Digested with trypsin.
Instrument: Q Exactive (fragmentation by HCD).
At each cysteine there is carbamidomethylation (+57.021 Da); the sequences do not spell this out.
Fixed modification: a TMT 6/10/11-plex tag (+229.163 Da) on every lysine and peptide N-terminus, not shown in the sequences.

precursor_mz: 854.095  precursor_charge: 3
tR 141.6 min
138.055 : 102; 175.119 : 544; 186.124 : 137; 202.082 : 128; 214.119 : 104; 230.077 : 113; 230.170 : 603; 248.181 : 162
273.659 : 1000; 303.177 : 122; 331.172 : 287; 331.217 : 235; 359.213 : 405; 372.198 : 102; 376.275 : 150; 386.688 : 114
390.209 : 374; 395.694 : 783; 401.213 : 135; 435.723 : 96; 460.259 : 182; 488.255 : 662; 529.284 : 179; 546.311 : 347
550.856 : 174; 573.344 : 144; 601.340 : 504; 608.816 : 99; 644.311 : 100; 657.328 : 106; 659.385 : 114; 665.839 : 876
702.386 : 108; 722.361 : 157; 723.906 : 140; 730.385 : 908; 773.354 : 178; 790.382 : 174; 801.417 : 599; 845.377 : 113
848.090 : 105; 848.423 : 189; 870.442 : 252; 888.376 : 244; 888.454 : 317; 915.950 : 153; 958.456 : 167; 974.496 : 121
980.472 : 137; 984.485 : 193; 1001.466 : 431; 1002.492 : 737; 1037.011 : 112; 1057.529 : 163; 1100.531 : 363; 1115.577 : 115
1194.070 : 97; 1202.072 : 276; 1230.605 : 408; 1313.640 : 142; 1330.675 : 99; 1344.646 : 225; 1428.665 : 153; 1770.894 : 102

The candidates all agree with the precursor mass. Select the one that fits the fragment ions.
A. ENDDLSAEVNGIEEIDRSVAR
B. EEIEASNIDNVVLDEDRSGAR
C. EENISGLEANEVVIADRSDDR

It is B, EEIEASNIDNVVLDEDRSGAR.

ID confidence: very strong
Labelled peaks: 273.659: y5^2+ | 730.385: b4 | 665.839: y12^2+ | 395.694: y7^2+ | 1002.492: b7 | 488.255: b2 | 230.170: intact tag | 801.417: b5 | 175.119: y1 | 601.340: b3 | 1001.466: y9-NH3 | 1230.605: b9 | 359.213: b1 | 390.209: y4 | 1100.531: y10-NH3 | 546.311: y5 | 888.454: b6 | 331.172: y6^2+ | 870.442: b6-H2O | 888.376: y8-NH3 | 331.217: a1 | 1344.646: b10 | 984.485: b7-H2O | 848.423: parent-NH3^3+ | 460.259: a2 | 529.284: y5-NH3 | 773.354: y7-NH3 | 790.382: y7 | 1428.665: y13-NH3 | 915.950: y17^2+ | 573.344: a3 | 1313.640: y12-NH3 | 186.124: internal-NV-CO | 980.472: y18^2+ | 202.082: internal-SN | 303.177: y3 | 974.496: a7 | 1115.577: b8 | 386.688: y7-H2O^2+ | 230.077: internal-DN | 1037.011: y19^2+ | 702.386: a4 | 657.328: y12-NH3^2+ | 848.090: parent-H2O^3+ | 214.119: internal-NV | 372.198: y4-H2O | 1770.894: b14 | 644.311: y6-NH3 | 1330.675: y12 | 608.816: y11^2+